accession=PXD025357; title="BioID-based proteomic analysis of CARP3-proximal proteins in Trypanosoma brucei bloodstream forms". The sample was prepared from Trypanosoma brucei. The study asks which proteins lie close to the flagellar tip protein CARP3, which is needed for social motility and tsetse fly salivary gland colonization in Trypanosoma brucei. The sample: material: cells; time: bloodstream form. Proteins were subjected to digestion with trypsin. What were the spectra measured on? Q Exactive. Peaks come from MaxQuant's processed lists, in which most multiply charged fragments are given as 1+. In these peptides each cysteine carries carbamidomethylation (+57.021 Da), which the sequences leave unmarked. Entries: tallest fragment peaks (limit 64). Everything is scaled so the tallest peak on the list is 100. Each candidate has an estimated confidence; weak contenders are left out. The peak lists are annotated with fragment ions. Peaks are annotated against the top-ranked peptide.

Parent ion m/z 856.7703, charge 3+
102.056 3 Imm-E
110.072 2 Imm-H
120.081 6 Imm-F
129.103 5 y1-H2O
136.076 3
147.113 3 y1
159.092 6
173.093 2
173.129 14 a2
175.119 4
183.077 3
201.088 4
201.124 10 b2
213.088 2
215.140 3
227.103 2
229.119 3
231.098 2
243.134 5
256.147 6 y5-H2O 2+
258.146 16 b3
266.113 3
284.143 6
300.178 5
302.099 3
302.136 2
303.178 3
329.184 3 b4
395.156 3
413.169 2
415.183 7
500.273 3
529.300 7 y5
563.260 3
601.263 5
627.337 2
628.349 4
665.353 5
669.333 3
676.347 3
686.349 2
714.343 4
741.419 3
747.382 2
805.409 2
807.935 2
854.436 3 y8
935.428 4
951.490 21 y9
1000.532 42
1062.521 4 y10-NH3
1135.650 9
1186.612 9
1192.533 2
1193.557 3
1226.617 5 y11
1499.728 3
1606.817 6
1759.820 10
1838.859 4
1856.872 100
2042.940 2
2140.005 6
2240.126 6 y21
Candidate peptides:
  SLGAPSNLSELSSVFQPSTHPVGEK: 90%
Modified residues: none | Explained intensity: 27% | Bond coverage: 8 of 24 | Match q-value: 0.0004 | Protein's organism: Trypanosoma brucei | Measured neutral mass: 2567.289 Da